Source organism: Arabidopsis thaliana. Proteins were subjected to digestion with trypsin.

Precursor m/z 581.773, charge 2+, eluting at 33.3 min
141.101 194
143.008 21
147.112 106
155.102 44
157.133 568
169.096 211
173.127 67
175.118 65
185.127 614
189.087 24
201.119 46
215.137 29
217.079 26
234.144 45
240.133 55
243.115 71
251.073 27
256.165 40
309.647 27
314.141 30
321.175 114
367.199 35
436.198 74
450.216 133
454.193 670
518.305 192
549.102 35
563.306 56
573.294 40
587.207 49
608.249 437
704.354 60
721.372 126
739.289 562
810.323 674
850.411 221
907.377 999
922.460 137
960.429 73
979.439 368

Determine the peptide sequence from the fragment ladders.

Precursor (2+) at m/z 581.773: neutral mass 1161.531 Da.

The y series goes from the C-terminus, and its starting value is water plus a proton (19.018):
y1 147.112: +128.094 = K
y2 234.144: +87.032 = S
y3 321.175: +87.031 = S
y4 436.198: +115.023 = D
y6 608.249: +172.051 = a gap that fits D + G (order open)
y7 739.289: +131.040 = M
y8 810.323: +71.034 = A
y9 907.377: +97.054 = P
The whole peptide (MH+) lies 255.16 above the last y ion, matching a gap that fits R + V (order open)

b series, N-terminal end first, starting from the mass of a proton (1.007):
b2 185.127: +184.120 = a gap that fits A + L/I (order open)
b3 256.165: +71.038 = A

Result: [184.120]APAM[172.051]DSSK, incomplete where a mass is shown.

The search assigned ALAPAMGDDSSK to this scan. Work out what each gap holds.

184.120 = AL (calculated 184.121)
172.051 = GD (calculated 172.048)
Calculated mass 1161.534 Da; observed 1161.531 Da.

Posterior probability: 0.99
Peak annotations: int. AP-CO (141.101) | y1 (147.112) | a2 (157.133) | int. AP (169.096) | b2 (185.127) | y2 (234.144) | int. APA (240.133) | b3 (256.165) | y3 (321.175) | y4 (436.198) | y9++ (454.193) | int. PAMGDD (587.207) | y6 (608.249) | y7 (739.289) | y8 (810.323) | y9 (907.377)